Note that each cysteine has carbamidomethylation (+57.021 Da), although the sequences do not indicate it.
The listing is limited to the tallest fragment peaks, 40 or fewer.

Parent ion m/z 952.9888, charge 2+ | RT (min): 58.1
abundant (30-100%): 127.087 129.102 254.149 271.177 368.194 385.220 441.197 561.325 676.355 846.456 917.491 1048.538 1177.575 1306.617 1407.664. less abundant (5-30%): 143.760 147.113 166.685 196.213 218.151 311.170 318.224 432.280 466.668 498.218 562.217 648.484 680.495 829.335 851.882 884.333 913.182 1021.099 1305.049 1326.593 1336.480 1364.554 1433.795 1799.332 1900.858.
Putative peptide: [+43.0058]-VKNLTEEMAGLDETIAK [very likely, 95%]
PTMs: carbamylation on the N-terminus | Precursor neutral mass: 1903.963 Da | Order taken from the database: V1-K2, G10-L11, T14-I15
Ion assignments: 129.102 = y1-H2O, 147.113 = y1, 218.151 = y2, 254.149 = b2-NH3, 271.177 = b2, 368.194 = b3-NH3, 385.220 = b3, 432.280 = y4, 561.325 = y5, 676.355 = y6, 846.456 = y8, 917.491 = y9, 1048.538 = y10, 1177.575 = y11, 1306.617 = y12, 1407.664 = y13

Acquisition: The origin of the sample is Homo sapiens. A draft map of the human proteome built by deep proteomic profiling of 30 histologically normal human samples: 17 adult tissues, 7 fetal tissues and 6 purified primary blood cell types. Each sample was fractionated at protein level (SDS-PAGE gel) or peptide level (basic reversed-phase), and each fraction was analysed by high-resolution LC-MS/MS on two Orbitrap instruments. Experimental condition: clinical group: histologically normal; time: adult; material: esophagus; extract: basic reversed-phase peptide fractionation; method: basic reversed-phase fractionation, LTQ Orbitrap Velos; fraction: 02. Enzyme: trypsin. Spectra were acquired by HCD fragmentation.